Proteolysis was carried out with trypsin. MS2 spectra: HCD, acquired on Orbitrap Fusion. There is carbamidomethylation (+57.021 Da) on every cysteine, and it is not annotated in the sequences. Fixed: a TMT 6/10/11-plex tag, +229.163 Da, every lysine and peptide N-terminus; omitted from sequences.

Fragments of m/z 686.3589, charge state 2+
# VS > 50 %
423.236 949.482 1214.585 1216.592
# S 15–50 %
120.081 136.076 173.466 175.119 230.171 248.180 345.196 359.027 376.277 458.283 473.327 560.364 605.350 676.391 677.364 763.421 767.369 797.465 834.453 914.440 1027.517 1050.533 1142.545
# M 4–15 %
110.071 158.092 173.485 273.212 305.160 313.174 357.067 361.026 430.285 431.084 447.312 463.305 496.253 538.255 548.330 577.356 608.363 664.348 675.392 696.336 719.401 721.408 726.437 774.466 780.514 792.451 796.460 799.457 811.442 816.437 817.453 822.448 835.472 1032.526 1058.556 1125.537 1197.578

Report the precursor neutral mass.
Multiplying (m/z − 1.00728) by 2 gives a neutral mass of 1370.703 Da.

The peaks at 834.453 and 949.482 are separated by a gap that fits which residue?
The residue matching the gap of 115.029 is aspartate (D), residue mass 115.027.

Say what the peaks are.
mz,ion
175.12,y1
423.24,y3
538.26,y4
696.34,y6
767.37,y7
914.44,y8
1027.52,y9
345.20,b1
458.28,b2
605.35,b3
676.39,b4
763.42,b5
834.45,b6
949.48,b7
1050.53,b8
158.09,y1-NH3
305.16,y2-NH3
816.44,b6-H2O
1032.53,b8-H2O
430.29,a2
577.36,a3
677.36,precursor-H2O²⁺
120.08,imm(F)
230.17,cleaved tag

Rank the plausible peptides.
DLFASADTFR (prob. 0.99)

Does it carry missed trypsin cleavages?
None were missed.

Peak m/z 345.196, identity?
You are looking at b1 at m/z 345.196, which corresponds to the first residue (D), charge 1+.

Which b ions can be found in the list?
b1, b2, b3, b4, b5, b6, b7 and b8.

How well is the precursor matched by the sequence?
Error -0.1 ppm vs. calculated m/z 686.3589.